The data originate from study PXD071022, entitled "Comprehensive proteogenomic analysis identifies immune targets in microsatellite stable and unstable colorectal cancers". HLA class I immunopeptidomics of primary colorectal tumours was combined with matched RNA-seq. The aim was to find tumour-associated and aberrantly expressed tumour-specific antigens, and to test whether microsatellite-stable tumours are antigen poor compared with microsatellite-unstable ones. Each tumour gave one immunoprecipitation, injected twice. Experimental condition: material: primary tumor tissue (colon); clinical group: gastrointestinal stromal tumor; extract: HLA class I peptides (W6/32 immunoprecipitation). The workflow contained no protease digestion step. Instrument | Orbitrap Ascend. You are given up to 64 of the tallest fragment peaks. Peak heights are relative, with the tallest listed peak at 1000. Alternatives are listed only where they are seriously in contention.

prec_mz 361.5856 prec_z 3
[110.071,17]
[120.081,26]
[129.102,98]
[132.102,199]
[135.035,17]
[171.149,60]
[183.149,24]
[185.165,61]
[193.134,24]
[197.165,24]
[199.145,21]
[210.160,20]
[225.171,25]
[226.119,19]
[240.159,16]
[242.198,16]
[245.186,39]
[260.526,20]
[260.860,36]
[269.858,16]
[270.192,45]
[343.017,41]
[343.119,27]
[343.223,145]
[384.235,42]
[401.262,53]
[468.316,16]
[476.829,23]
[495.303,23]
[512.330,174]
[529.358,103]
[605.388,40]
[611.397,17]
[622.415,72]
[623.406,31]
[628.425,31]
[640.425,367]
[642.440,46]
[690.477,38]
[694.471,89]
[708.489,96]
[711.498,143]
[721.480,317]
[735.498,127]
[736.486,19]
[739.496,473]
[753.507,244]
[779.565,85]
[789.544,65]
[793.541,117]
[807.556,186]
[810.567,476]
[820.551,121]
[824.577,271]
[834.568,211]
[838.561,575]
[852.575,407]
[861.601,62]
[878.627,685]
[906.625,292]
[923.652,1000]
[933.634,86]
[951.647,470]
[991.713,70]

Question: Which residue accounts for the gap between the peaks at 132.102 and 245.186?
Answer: With a residue mass of 113.084, leucine or isoleucine (L/I) matches the gap of 113.084.

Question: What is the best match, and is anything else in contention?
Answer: RLNKKVVLL (prob. 99%)

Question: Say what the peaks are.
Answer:
- a8, 923.652
- b7, 838.561
- a7, 810.567
- b6, 739.496
- b8, 951.647
- b5, 640.425
- b6-H2O, 721.480
- y1, 132.102
- b4, 512.330
- a6, 711.498
- b7-H2O, 820.551
- b8-H2O, 933.634
- b5-H2O, 622.415
- b2, 270.192
- b3, 384.235
- y2, 245.186
- b4-NH3, 495.303
- a2, 242.198

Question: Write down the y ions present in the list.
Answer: y1 and y2.

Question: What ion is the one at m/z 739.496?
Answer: m/z 739.496: b6, the first 6 residues (RLNKKV), charge 1+.

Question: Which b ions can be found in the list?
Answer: b2, b3, b4, b5, b6, b7 and b8.